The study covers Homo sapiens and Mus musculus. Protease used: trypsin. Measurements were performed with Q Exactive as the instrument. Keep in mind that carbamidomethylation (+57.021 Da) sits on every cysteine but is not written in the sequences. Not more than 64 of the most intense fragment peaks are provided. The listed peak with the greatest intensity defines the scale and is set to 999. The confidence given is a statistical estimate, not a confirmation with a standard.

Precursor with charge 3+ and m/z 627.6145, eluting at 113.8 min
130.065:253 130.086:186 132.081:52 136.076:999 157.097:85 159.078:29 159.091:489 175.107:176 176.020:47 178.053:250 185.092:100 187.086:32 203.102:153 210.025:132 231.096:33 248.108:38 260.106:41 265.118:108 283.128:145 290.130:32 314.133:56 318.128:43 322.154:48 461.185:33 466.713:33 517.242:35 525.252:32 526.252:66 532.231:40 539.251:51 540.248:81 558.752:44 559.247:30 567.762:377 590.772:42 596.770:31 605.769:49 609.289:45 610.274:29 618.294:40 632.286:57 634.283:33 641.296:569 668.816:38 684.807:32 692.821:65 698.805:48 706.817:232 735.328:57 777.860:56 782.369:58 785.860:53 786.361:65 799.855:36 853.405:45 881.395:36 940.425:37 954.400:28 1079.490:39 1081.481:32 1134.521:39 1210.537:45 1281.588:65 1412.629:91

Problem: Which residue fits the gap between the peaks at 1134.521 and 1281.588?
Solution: The difference is 147.067, which corresponds to phenylalanine (F), residue mass 147.068.

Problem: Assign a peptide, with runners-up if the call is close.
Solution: TTEEALHASHGFMWYT
Match confidence: 0.99
Alternatives: none in contention

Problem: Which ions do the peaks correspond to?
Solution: {"283.128": "y2", "203.102": "b2", "461.185": "b4", "532.231": "b5", "782.369": "b7", "853.405": "b8", "940.425": "b9", "539.251": "b10++", "1134.521": "b11", "567.762": "b11++", "1281.588": "b12", "641.296": "b12++", "1412.629": "b13", "706.817": "b13++", "799.855": "b14++", "881.395": "b15++", "265.118": "y2-H2O", "185.092": "b2-H2O", "314.133": "b3-H2O", "558.752": "b11-H2O++", "632.286": "b12-H2O++", "175.107": "a2", "159.078": "internal-AS", "231.096": "internal-TE", "290.130": "internal-MW-CO", "318.128": "internal-MW", "136.076": "Imm-Y", "159.091": "Imm-W"}

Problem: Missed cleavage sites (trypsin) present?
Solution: No.

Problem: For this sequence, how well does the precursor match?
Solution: Since the calculated m/z is 627.6139, the error works out to +0.9 ppm.